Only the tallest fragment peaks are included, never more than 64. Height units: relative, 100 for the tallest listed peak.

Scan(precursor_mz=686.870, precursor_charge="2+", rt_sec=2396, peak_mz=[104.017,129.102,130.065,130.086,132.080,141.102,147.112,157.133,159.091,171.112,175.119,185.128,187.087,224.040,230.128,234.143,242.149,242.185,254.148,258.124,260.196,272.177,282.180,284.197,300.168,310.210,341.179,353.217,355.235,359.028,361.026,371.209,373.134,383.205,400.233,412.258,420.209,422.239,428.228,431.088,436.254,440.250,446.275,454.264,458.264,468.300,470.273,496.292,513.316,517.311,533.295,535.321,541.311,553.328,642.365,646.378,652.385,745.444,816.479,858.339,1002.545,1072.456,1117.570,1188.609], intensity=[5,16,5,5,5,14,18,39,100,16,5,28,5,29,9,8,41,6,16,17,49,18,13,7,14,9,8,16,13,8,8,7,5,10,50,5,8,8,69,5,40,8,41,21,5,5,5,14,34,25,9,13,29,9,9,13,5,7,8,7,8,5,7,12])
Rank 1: ALADGEAVLLADSK
Estimated confidence: very strong, 99%
PTMs: none | Elemental formula: C59H101N15O22 | Monoisotopic mass: 1371.7246 Da | Order taken from the database: A1-L2, G5-E6, A11-D12
Assignments: 129.10 = y1-H2O; 130.09 = y1-NH3; 147.11 = y1; 157.13 = a2; 185.13 = b2; 234.14 = y2; 284.20 = int. AVL; 373.13 = int. ADGE; 400.23 = y8-NH3++; 420.21 = y4; 533.30 = y5; 646.38 = y6; 745.44 = y7; 816.48 = y8; 1002.55 = y10; 1117.57 = y11; 1188.61 = y12

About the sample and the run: Peptides were generated by digestion with trypsin. Instrument used: Q Exactive HF.